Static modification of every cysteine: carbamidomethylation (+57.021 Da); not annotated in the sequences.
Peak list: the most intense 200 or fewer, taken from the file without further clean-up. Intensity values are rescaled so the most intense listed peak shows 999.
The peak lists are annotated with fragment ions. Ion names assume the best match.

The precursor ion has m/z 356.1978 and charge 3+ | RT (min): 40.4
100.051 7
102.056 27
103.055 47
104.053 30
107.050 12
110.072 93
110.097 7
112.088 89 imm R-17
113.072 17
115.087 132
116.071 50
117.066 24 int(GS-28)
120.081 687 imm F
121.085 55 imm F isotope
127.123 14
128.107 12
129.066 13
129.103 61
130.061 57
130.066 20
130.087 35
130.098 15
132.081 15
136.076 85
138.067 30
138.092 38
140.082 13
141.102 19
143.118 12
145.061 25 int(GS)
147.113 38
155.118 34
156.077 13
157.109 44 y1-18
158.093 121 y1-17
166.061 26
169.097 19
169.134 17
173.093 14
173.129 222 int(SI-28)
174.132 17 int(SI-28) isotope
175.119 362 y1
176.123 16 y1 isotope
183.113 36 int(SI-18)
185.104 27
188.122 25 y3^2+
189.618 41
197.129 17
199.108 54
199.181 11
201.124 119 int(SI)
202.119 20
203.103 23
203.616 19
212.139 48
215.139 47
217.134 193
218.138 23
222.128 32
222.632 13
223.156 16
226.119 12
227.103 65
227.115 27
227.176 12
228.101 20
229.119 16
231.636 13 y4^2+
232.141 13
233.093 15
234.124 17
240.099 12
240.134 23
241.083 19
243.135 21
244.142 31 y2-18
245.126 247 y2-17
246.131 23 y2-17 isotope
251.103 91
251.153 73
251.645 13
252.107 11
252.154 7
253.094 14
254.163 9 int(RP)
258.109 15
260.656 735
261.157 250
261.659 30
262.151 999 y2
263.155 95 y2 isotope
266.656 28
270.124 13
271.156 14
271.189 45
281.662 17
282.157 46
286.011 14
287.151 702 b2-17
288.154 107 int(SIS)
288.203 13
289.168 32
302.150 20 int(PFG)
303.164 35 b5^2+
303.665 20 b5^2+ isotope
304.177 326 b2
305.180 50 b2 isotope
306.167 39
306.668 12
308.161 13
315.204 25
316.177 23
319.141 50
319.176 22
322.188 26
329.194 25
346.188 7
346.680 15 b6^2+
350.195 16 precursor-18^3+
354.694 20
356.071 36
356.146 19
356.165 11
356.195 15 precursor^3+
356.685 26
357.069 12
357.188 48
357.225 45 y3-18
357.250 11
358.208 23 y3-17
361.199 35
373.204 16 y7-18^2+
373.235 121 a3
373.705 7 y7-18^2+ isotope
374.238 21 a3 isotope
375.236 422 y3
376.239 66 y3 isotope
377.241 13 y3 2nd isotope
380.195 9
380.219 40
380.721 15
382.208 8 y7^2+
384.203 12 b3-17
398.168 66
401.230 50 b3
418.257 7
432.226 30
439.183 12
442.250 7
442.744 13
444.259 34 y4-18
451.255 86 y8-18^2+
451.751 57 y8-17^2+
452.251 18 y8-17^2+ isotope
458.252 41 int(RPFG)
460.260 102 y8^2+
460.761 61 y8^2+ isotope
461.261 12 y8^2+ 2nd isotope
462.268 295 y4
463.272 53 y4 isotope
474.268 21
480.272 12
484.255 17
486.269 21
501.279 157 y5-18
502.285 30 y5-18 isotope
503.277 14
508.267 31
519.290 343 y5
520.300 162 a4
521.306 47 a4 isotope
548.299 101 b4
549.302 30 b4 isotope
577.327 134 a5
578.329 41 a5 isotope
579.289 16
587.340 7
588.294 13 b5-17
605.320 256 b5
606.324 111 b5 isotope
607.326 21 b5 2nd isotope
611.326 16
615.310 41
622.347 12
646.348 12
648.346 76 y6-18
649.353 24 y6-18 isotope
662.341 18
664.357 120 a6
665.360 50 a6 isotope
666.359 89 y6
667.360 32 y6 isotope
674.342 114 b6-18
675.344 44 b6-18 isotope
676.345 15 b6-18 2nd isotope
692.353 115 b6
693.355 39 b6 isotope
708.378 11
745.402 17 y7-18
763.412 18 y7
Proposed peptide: FRPFGSISR
Probability correct: 99%
Modifications: none
Theoretical neutral mass: 1065.5720 Da
Precursor mass error: -0.4 ppm
Neutral mass: 1065.572 Da

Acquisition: Sample source (organism): Homo sapiens. Recorded for this sample: material: kidney tissue; method: LC-MS/MS, Q Exactive HF. The experiment used HCD for fragmentation.